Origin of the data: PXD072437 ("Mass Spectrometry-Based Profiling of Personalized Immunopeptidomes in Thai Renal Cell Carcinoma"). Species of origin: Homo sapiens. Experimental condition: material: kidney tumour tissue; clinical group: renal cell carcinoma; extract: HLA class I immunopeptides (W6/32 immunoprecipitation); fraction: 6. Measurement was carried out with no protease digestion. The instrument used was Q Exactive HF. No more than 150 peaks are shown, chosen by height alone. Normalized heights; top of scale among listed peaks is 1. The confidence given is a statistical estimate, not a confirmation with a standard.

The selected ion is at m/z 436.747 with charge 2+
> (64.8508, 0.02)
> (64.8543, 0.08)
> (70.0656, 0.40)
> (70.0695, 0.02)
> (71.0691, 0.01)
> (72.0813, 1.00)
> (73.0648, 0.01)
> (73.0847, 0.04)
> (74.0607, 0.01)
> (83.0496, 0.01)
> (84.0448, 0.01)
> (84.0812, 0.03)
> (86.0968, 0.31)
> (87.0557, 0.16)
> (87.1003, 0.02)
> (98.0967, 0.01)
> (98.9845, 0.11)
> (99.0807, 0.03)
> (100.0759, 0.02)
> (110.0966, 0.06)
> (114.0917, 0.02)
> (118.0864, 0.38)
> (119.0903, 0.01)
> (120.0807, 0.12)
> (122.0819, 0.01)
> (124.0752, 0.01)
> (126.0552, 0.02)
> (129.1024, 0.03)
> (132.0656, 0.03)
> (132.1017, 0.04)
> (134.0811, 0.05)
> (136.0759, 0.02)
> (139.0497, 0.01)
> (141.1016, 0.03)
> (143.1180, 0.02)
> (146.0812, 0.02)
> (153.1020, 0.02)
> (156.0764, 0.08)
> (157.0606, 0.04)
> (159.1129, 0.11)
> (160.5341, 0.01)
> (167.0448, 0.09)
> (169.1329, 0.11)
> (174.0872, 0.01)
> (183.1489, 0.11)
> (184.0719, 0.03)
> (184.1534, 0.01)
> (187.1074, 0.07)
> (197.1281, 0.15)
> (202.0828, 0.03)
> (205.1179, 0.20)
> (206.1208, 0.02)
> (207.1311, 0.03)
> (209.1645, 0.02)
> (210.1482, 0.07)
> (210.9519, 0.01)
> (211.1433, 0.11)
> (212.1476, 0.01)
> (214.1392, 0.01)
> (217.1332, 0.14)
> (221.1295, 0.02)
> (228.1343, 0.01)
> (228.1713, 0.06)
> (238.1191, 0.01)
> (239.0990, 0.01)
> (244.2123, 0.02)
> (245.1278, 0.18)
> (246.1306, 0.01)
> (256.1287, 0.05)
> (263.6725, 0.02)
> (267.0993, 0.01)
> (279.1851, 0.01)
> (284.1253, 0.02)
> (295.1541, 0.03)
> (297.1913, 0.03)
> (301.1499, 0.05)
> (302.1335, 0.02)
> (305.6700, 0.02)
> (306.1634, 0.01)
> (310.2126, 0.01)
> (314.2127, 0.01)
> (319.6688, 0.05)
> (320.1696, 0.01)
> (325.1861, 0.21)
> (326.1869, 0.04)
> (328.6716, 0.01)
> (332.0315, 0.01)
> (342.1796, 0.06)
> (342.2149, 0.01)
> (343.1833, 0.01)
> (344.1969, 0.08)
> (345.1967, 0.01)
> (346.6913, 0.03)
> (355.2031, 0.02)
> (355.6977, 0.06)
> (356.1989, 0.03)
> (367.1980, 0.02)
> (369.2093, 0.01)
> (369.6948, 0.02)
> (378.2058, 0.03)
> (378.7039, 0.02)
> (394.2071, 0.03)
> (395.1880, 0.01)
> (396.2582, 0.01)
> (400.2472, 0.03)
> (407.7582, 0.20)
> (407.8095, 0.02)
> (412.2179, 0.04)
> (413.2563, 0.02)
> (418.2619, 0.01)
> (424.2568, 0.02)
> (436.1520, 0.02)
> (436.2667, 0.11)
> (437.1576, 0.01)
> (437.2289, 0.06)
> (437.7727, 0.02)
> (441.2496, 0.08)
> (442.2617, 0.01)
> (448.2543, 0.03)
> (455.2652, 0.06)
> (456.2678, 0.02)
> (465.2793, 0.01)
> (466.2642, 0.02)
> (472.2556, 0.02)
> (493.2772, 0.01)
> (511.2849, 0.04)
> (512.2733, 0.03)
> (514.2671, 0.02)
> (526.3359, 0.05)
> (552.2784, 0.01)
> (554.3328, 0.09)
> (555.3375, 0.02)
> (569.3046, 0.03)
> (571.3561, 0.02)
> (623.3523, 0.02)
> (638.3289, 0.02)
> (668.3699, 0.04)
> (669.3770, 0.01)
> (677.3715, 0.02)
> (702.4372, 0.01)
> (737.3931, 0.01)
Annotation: y1 (118.0864); y2 (205.1179); b2 (197.1281); b3 (344.1969); b4 (441.2496); b5 (554.3328); b6 (668.3699); y1-H2O (100.0759); y2-H2O (187.1074); y3-H2O (301.1499); y3-NH3 (302.1335); y5-H2O (511.2849); y5-NH3 (512.2733); b7-H2O (737.3931); a2 (169.1329); a4 (413.2563); a5 (526.3359); NS-CO internal (174.0872); PL-CO internal (183.1489); NS-H2O internal (184.0719); NS internal (202.0828); PL internal (211.1433); PF-CO internal (217.1332); LN internal (228.1343); PF internal (245.1278); PLN internal (325.1861); PFP internal (342.1796); PLNS internal (412.2179); PFPL internal (455.2652); FPLN internal (472.2556); PFPLN internal (569.3046); immonium P (70.0656); immonium V (72.0813); immonium L/I (86.0968); immonium N (87.0557); immonium F (120.0807); immonium P isotope (71.0691); immonium V isotope (73.0847); immonium L/I isotope (87.1003); y1 isotope (119.0903); PL-CO internal isotope (184.1534); y2 isotope (206.1208); PL internal isotope (212.1476); PF internal isotope (246.1306); PLN internal isotope (326.1869); PFP internal isotope (343.1833); b3 isotope (345.1967); PFPL internal isotope (456.2678); b5 isotope (555.3375); b6 isotope (669.3770)
Top hit: VPFPLNSV 0.98
Mods: none; Calculated mass: 871.4804 Da; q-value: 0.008; Protein's organism: Homo sapiens; Neutral mass: 871.479 Da; Residues the ladder does not order: V1-P2